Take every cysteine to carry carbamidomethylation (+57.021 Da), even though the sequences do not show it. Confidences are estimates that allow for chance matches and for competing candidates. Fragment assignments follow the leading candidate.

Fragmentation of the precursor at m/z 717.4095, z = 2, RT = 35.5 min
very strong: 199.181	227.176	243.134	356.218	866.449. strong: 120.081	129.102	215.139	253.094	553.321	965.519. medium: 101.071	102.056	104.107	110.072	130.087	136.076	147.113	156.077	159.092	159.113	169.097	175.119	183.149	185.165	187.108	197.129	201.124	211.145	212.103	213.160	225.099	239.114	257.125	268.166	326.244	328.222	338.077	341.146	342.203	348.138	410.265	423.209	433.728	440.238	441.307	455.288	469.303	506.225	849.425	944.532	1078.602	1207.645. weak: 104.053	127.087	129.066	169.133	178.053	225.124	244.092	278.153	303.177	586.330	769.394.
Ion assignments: 101.071 immonium Q; 102.056 immonium E; 110.072 immonium H; 169.133 internal-VP-CO; 175.119 y_1+; 185.165 internal-IV-CO; 197.129 internal-VP; 199.181 a_2+; 213.160 internal-IV; 215.139 internal-LE-CO; 225.124 internal-LE-H2O; 227.176 b_2+; 243.134 internal-LE; 303.177 y_2+; 328.222 a_3+; 342.203 internal-EIV; 356.218 b_3+; 423.209 y_3-NH3+; 433.728 y_7++; 440.238 y_3+; 441.307 a_4+; 455.288 internal-LEIV; 469.303 b_4+; 553.321 y_4+; 769.394 y_6+; 849.425 y_7-NH3+; 866.449 y_7+; 965.519 y_8+; 1078.602 y_9+; 1207.645 y_10+
Potential peptides:
1) ILEIVPTDIHQR | 99%
Modified residues: none
Elemental formula: C64H108N18O19
Monoisotopic mass: 1432.8038 Da
Error: +0.4 ppm
Matched intensity: 65%
Bond coverage: 9 of 11
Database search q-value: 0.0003
Neutral mass: 1432.804 Da

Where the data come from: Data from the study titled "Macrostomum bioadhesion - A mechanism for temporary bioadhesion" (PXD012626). This one is from Macrostomum lignano. enzyme=trypsin. Acquired on Q Exactive with HCD.